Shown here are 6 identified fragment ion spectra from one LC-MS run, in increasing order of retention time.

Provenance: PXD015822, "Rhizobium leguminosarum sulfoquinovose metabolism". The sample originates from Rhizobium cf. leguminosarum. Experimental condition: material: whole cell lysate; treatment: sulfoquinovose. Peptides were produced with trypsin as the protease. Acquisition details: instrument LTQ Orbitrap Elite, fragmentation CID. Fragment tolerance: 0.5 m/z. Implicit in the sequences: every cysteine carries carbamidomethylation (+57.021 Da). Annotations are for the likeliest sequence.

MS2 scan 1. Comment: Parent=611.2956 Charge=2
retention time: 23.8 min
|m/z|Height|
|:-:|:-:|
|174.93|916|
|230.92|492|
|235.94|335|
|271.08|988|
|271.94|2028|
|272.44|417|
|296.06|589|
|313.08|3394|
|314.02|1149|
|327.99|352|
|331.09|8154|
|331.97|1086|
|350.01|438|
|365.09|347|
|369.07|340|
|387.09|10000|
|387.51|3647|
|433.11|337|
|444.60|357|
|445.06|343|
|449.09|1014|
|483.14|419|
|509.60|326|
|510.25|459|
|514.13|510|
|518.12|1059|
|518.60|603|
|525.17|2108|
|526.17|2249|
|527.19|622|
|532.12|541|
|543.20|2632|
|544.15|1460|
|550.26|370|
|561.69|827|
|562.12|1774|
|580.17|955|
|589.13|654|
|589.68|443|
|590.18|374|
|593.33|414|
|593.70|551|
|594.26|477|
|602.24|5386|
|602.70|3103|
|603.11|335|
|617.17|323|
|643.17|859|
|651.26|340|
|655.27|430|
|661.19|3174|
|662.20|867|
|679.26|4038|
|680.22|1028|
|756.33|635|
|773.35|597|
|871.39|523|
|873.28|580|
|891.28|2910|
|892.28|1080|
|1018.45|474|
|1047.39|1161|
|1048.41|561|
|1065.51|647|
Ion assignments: 174.93 y1, 313.08 y2-18, 331.09 y2, 387.09 y6^2+, 444.60 y7^2+, 449.09 b4, 518.12 y8^2+, 525.17 y4-18, 526.17 y4-17, 527.19 y4-17 isotope, 532.12 b5-18, 543.20 y4, 550.26 b5, 561.69 y9^2+, 602.24 p-18^2+, 651.26 a6, 655.27 y5-17, 661.19 b6-18, 662.20 b6-18 isotope, 679.26 b6, 680.22 b6 isotope, 756.33 y6-17, 773.35 y6, 871.39 y7-17, 873.28 b8-18, 891.28 b8, 892.28 b8 isotope, 1018.45 y8-17, 1047.39 b9, 1048.41 b9 isotope
First choice: VSFDTEPDRR
P(correct): 99%

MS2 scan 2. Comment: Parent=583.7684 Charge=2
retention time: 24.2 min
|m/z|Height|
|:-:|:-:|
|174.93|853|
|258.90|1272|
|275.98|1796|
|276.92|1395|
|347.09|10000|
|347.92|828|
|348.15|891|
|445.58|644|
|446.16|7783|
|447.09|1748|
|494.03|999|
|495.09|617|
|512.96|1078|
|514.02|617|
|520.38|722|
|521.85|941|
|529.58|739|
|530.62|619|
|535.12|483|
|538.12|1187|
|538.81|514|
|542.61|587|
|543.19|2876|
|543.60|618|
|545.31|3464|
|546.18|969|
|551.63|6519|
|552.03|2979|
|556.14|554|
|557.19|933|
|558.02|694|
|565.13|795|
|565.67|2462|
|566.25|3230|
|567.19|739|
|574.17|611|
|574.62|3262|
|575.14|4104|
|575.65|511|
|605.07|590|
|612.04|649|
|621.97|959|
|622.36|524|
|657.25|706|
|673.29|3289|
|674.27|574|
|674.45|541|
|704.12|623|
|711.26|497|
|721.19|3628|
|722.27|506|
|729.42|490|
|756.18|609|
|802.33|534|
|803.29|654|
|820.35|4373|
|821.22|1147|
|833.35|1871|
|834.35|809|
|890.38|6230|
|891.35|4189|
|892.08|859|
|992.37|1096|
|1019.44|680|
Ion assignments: 174.93 y1, 258.90 b2-18, 275.98 y2, 347.09 y3, 446.16 y4, 447.09 y4 isotope, 494.03 b4, 545.31 y5, 546.18 y5 isotope, 574.62 p-18^2+, 605.07 b5-17, 673.29 y6, 674.27 y6 isotope, 704.12 b6-17, 721.19 b6, 722.27 b6 isotope, 802.33 b7-18, 803.29 b7-17, 820.35 b7, 821.22 b7 isotope, 833.35 y7, 834.35 y7 isotope, 890.38 y8, 992.37 b9, 1019.44 y9
First choice: M(ox)EGCQVVATR
P(correct): 99%

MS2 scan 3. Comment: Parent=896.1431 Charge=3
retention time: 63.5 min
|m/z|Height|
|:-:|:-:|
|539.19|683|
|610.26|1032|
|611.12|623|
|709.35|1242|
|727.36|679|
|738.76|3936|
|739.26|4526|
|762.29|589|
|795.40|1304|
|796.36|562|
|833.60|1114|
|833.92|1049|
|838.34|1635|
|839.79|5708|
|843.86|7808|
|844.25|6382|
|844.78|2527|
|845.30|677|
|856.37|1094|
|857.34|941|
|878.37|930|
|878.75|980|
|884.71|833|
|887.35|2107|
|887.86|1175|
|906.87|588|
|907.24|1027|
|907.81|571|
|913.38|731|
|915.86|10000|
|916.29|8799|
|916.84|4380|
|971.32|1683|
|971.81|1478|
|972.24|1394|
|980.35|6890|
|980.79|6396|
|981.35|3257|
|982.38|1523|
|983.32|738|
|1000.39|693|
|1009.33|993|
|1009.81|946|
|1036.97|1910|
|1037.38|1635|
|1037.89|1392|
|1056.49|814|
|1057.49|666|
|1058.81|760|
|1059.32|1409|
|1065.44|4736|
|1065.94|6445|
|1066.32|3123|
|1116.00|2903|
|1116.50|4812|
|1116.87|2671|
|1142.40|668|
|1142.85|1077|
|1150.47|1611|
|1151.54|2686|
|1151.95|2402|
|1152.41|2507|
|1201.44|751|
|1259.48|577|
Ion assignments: 539.19 b6-18, 709.35 b8-18, 727.36 b8, 739.26 y14^2+, 843.86 y16^2+, 856.37 b9, 887.35 y17^2+, 913.38 b10, 915.86 y18^2+, 980.35 y19^2+, 1000.39 b11, 1036.97 y20^2+, 1065.94 y21^2+, 1116.50 y22^2+, 1150.47 y10, 1151.54 y23^2+, 1201.44 y24^2+
First choice: VSVVATGLEGSPLPASAPHAAEQIQTR
P(correct): 99%

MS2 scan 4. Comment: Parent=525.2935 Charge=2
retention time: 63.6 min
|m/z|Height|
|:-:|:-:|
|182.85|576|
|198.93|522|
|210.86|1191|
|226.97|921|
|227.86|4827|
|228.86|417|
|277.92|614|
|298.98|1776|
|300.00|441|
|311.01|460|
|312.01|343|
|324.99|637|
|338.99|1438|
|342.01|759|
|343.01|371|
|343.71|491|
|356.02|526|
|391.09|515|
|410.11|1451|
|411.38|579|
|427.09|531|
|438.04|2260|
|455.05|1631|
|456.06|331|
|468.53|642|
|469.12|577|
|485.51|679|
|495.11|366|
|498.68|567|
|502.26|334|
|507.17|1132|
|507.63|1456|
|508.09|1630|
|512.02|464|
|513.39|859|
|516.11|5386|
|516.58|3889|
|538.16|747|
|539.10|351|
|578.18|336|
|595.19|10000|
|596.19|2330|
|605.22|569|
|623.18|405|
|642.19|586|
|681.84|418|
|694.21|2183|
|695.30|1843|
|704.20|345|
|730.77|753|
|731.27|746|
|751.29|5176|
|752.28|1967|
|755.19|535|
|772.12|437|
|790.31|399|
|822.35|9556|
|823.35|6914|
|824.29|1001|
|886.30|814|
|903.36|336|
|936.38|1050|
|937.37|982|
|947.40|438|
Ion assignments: 210.86 b2-17, 227.86 b2, 277.92 y2, 298.98 b3, 338.99 b4-17, 356.02 b4, 391.09 y3, 427.09 a5, 438.04 b5-17, 455.05 b5, 456.06 b5 isotope, 495.11 b6-17, 516.11 p-18^2+, 538.16 y4, 539.10 y4 isotope, 578.18 y5-17, 595.19 y5, 596.19 y5 isotope, 642.19 b7-17, 694.21 y6, 751.29 y7, 752.28 y7 isotope, 755.19 b8-17, 822.35 y8, 886.30 b9-17, 903.36 b9, 936.38 y9
First choice: LNAGVGFLMK
P(correct): 99%

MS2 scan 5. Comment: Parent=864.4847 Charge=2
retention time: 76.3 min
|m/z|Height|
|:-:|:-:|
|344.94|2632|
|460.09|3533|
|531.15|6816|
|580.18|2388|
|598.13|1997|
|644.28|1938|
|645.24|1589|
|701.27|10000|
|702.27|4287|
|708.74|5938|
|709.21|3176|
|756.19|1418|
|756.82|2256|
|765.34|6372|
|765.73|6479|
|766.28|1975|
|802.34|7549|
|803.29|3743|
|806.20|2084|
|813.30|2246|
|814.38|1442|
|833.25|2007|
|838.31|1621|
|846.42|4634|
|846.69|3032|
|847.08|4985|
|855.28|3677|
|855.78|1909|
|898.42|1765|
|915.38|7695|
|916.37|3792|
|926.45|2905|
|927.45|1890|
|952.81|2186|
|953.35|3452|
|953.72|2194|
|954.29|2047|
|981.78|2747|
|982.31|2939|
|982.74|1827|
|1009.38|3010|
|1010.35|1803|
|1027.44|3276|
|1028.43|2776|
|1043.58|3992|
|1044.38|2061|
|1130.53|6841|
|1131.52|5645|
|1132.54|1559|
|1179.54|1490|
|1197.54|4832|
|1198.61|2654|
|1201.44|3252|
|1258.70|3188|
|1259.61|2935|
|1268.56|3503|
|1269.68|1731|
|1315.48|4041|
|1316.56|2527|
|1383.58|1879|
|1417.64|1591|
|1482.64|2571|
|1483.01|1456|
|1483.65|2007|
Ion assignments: 460.09 y4, 531.15 y5, 580.18 b7-18, 598.13 b7, 644.28 y6, 701.27 y7, 702.27 y7 isotope, 708.74 y15^2+, 765.34 y16^2+, 802.34 y8, 803.29 y8 isotope, 813.30 b9, 814.38 b9 isotope, 855.28 p-18^2+, 898.42 y9-17 or a10, 915.38 y9, 916.37 y9 isotope, 926.45 b10, 927.45 b10 isotope, 1027.44 b11, 1043.58 y10, 1044.38 y10 isotope, 1130.53 y11, 1131.52 y11 isotope, 1179.54 b13-18, 1197.54 b13, 1198.61 b13 isotope, 1201.44 y12, 1258.70 y13, 1259.61 y13 isotope, 1268.56 b14, 1269.68 b14 isotope, 1315.48 y14, 1316.56 y14 isotope, 1383.58 b15, 1482.64 b16
First choice: VVLTGGASQLTGLADVAR
P(correct): 99%

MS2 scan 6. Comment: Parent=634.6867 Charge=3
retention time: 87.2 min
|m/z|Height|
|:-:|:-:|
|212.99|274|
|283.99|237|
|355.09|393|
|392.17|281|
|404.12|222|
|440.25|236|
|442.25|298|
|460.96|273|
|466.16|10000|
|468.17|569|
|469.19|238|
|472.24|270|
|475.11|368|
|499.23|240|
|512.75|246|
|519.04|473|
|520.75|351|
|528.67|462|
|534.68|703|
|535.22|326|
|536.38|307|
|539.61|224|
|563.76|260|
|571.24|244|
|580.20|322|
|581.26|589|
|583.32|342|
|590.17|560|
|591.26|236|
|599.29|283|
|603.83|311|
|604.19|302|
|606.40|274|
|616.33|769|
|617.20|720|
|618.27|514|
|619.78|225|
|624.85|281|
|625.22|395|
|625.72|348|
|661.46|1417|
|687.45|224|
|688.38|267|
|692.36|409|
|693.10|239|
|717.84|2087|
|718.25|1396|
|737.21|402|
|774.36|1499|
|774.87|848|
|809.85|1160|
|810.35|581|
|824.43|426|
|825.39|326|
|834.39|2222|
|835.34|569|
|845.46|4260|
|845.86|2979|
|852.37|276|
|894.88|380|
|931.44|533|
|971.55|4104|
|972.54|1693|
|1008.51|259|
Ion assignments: 212.99 b2, 283.99 b3, 355.09 b4, 404.12 y3, 466.16 y8^2+, 468.17 b5, 469.19 b5 isotope, 519.04 y4, 581.26 b6, 583.32 b11^2+, 590.17 y5, 591.26 y5 isotope, 603.83 y10^2+, 661.46 y11^2+, 692.36 b13^2+, 717.84 y12^2+, 737.21 y6, 774.36 y13^2+, 809.85 y14^2+, 824.43 b8, 834.39 y7, 835.34 y7 isotope, 845.46 y15^2+, 894.88 y16^2+, 931.44 y8, 971.55 b9, 972.54 b9 isotope
First choice: IVAALLDKFPPFADTQR
P(correct): 99%